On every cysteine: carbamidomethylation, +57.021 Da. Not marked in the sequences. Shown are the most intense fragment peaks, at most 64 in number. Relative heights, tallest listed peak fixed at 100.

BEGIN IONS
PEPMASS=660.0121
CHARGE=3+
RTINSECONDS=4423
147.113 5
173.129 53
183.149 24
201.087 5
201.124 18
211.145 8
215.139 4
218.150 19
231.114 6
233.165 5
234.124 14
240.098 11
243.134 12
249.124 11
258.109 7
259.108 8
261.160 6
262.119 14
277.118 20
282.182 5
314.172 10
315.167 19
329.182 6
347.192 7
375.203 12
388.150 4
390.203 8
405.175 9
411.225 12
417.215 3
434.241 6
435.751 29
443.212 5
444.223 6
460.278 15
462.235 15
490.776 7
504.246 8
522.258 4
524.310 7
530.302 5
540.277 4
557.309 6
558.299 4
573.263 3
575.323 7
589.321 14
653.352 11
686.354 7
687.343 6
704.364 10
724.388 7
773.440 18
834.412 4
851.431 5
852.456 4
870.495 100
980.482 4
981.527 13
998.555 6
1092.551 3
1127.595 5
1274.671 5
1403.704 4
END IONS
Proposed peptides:
- SLNFLEFEQPIAELEAK [0.99]
Modified residues: none
Calculated monoisotopic mass: 1977.0095 Da
Intensity explained: 93%
Bond coverage: 14 of 16
Taxon: Photorhabdus laumondii
Observed mass: 1977.014 Da
Fragment ions:
y1: 147.11
a2: 173.13
int(PI-CO): 183.15
int(AE): 201.09
b2: 201.12
int(PI): 211.15
int(LE-CO): 215.14
y2: 218.15
int(FL-CO): 233.17
int(NF-CO): 234.12
int(EQ-H2O): 240.10
int(LE): 243.13
int(EF-CO): 249.12
int(EQ): 258.11
int(EF-H2O): 259.11
int(FL): 261.16
int(NF): 262.12
int(EF): 277.12
int(PIA): 282.18
int(IAE): 314.17
b3: 315.17
y3-H2O: 329.18
y3: 347.19
int(LNF): 375.20
int(FLE): 390.20
int(FEQ): 405.18
int(PIAE): 411.23
a4: 434.24
y8++: 435.75
int(AELE): 443.21
b4-H2O: 444.22
y4: 460.28
b4: 462.24
y9-H2O++: 490.78
int(NFLE): 504.25
int(PIAEL): 524.31
b5-H2O: 557.31
b5-NH3: 558.30
b5: 575.32
y5: 589.32
int(PIAELE): 653.35
b6-H2O: 686.35
b6: 704.36
y7: 773.44
b7-NH3: 834.41
b7: 851.43
y8: 870.50
b8: 980.48
y9-NH3: 981.53
y9: 998.56
y10: 1127.60
y11: 1274.67
y12: 1403.70

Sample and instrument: The sample material stems from Photorhabdus laumondii. The study examines how the Hfq-dependent small RNA ArcZ controls specialized metabolite production in entomopathogenic bacteria by base-pairing with the mRNA of the repressor HexA. Label-free proteomics of bacterial cell pellets was used alongside transcriptomics to describe the regulon. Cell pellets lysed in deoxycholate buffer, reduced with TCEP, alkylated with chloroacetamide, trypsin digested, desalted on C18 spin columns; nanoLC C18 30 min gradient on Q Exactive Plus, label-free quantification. Digestion was done with trypsin.